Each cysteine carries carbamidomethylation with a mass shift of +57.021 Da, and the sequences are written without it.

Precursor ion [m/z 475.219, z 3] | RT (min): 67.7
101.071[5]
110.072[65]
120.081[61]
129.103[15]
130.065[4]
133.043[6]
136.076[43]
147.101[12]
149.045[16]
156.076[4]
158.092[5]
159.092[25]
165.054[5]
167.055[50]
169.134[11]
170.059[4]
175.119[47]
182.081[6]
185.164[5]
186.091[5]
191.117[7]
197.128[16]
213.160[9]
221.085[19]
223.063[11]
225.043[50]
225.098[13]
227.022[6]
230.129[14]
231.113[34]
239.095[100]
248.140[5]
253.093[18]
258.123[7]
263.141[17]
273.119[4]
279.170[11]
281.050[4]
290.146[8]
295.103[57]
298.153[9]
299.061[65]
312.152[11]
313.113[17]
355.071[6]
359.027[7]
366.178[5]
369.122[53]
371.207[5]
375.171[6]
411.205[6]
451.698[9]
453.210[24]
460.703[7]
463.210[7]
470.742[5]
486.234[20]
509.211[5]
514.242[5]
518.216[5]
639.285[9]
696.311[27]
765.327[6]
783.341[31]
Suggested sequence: QFLDHSGWYDR
Confidence in the match: very strong
Lower-ranked matches: none
Chemical formula: C65H86N18O19
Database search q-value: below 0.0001
Protein's organism: Chlamydomonas reinhardtii
Observed mass: 1422.635 Da
Order taken from the database: Q1-L3
Interpreted peaks: 101.071 -> a1, 110.072 -> imm(H), 120.081 -> imm(F), 136.076 -> imm(Y), 158.092 -> y1-NH3, 159.092 -> imm(W), 175.119 -> y1, 248.140 -> a2, 258.123 -> b2-H2O, 273.119 -> y2-NH3, 290.146 -> y2, 312.152 -> b5-H2O 2+, 366.178 -> internal-LDH, 371.207 -> b3-H2O, 451.698 -> y7-H2O 2+, 453.210 -> y3, 460.703 -> y7 2+, 486.234 -> b4-H2O, 509.211 -> y8-H2O 2+, 518.216 -> y8 2+, 639.285 -> y4, 696.311 -> y5, 765.327 -> y6-H2O, 783.341 -> y6

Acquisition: Sample: Chlamydomonas reinhardtii. The sample: strain: 21gr (CC-1690, mt+); genotype: wild type; material: cilia. enzyme=trypsin. MS2 spectra: HCD, acquired on Q Exactive HF.